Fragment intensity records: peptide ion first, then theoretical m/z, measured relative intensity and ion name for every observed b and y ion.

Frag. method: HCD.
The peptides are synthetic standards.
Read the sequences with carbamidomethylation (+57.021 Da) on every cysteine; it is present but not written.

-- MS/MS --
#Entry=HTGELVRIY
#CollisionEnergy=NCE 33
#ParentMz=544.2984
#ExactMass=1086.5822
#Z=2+
#m/z	rel. int.	annotation
182.081	5	y1+
239.114	44	b2+
295.165	2	y2+
397.219	8	b7++
425.178	3	b4+
451.266	5	y3+
453.761	11	b8++
538.262	4	b5+
550.335	7	y4+
637.330	2	b6+
663.419	15	y5+
792.461	9	y6+
849.483	100	y7+
906.516	5	b8+
950.531	97	y8+

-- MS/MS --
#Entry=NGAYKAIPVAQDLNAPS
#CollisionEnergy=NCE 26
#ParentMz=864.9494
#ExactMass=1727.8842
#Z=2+
#m/z	rel. int.	annotation
203.103	100	y2+
243.109	6	b3+
274.140	11	y3+
388.183	3	y4+
406.172	3	b4+
534.267	4	b5+
605.304	12	b6+
614.820	12	b12++
662.367	3	y13++
718.388	53	b7+
728.383	2	b14++
763.902	59	b15++
815.389	3	y8+
914.509	11	b9+
985.547	8	b10+
1011.511	19	y10+
1113.605	4	b11+
1228.632	4	b12+
1341.716	5	b13+
1455.759	4	b14+
1526.796	17	b15+

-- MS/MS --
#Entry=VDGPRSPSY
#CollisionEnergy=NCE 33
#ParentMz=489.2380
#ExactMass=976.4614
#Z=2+
#m/z	rel. int.	annotation
182.081	35	y1+
215.103	24	b2+
269.113	4	y2+
272.124	3	b3+
306.659	1	b6++
366.166	6	y3+
382.190	4	y7++
525.278	4	b5+
609.299	3	y5+
612.310	5	b6+
706.352	13	y6+
763.373	100	y7+
796.395	21	b8+
878.400	58	y8+

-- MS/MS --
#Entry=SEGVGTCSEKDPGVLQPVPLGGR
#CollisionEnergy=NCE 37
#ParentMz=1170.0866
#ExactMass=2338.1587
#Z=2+
#m/z	rel. int.	annotation
175.119	5	y1+
217.082	10	b2+
232.140	2	y2+
274.103	15	b3+
289.162	8	y3+
373.172	4	b4+
402.246	2	y4+
499.299	52	y5+
531.241	2	b6+
598.367	4	y6+
691.272	1	b7+
695.420	44	y7+
778.304	7	b8+
823.478	12	y8+
936.562	16	y9+
1035.631	3	y10+
1092.652	5	y11+
1150.468	10	b11+
1189.705	100	y12+
1304.732	11	y13+
1403.611	2	b14+
1432.827	4	y14+
1561.870	2	y15+
1648.902	2	y16+
1808.932	2	y17+

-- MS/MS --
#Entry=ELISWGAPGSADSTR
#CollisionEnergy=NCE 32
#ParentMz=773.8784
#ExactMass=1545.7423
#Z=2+
#m/z	rel. int.	annotation
175.119	5	y1+
243.134	38	b2+
276.167	1	y2+
356.218	5	b3+
363.199	16	y3+
395.688	6	y8++
443.250	5	b4+
478.226	3	y4+
549.263	3	y5+
636.295	2	y6+
693.316	5	y7+
790.369	100	y8+
861.406	16	y9+
918.428	76	y10+
1104.507	24	y11+
1191.539	38	y12+
1304.623	4	y13+

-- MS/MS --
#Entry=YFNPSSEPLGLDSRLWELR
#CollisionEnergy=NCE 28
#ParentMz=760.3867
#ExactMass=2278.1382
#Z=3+
#m/z	rel. int.	annotation
175.119	2	y1+
288.203	6	y2+
311.139	19	b2+
425.182	12	b3+
480.275	5	y7++
537.788	1	y8++
622.841	2	y10++
727.909	26	y12++
792.431	4	y13++
835.947	12	y14++
879.463	12	y15++
927.989	100	y16++
959.542	3	y7+
985.010	34	y17++
1058.545	2	y18++

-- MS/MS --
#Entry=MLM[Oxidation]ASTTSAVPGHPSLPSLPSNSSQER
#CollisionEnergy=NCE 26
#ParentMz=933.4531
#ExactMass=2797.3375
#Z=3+
#m/z	rel. int.	annotation
175.119	1	y1+
245.132	7	b2+
392.167	20	b3+
452.710	1	y8++
463.204	9	b4+
550.236	5	b5+
601.294	5	y11++
749.878	8	y14++
818.408	5	y15++
895.445	100	y17++
904.412	21	y8+
910.401	2	b9+
944.979	23	y18++
980.498	18	y19++
1009.469	5	b10+
1024.014	37	y20++
1074.538	35	y21++
1125.062	37	y22++
1168.578	44	y23++
1201.581	33	y11+
1204.096	45	y24++
1277.614	18	y25++
1498.750	28	y14+
1789.883	7	y17+

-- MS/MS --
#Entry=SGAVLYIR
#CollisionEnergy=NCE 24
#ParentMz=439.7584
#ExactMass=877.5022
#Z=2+
#m/z	rel. int.	annotation
145.061	21	b2+
175.119	4	y1+
216.098	43	b3+
282.679	2	y4++
288.203	6	y2+
315.166	15	b4+
332.213	3	y5++
428.250	3	b5+
451.266	41	y3+
564.350	100	y4+
663.419	43	y5+
734.456	15	y6+
791.477	6	y7+

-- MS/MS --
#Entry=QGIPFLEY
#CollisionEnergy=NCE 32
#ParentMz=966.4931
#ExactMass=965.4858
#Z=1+
#m/z	rel. int.	annotation
186.087	23	b2+
299.171	51	b3+
311.124	8	y2+
396.224	5	b4+
424.208	15	y3+
543.293	13	b5+
571.276	7	y4+
656.377	4	b6+
668.329	100	y5+
781.413	6	y6+
785.419	8	b7+

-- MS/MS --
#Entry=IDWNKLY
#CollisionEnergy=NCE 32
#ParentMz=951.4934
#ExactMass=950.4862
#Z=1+
#m/z	rel. int.	annotation
229.118	17	b2+
295.165	7	y2+
415.198	37	b3+
423.260	47	y3+
529.241	43	b4+
537.303	12	y4+
657.336	43	b5+
723.382	11	y5+
770.420	100	b6+
838.409	3	y6+

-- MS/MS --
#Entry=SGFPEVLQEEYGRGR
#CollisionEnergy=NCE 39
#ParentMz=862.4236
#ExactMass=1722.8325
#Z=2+
#m/z	rel. int.	annotation
145.061	11	b2+
175.119	70	y1+
232.140	28	y2+
292.129	36	b3+
445.263	11	y4+
497.739	16	y8++
518.225	23	b5+
554.281	14	y9++
603.815	41	y10++
608.326	29	y5+
617.293	15	b6+
668.336	16	y11++
716.863	100	y12++
737.369	18	y6+
866.411	13	y7+
994.470	25	y8+
1107.554	38	y9+
1432.718	10	y12+

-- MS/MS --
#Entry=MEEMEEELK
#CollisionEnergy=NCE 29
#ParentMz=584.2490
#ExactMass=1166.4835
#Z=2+
#m/z	rel. int.	annotation
147.113	9	y1+
260.197	14	y2+
261.090	58	b2+
389.239	8	y3+
389.686	3	y6++
390.133	21	b3+
518.282	13	y4+
521.173	1	b4+
647.325	22	y5+
778.365	39	y6+
907.408	100	y7+
1036.450	54	y8+

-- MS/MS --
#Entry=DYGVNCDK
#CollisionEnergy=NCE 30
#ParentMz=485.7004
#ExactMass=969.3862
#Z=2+
#m/z	rel. int.	annotation
147.113	2	y1+
262.140	4	y2+
279.098	14	b2+
336.119	12	b3+
422.170	10	y3+
428.187	3	y7++
536.213	31	y4+
635.282	10	y5+
692.303	100	y6+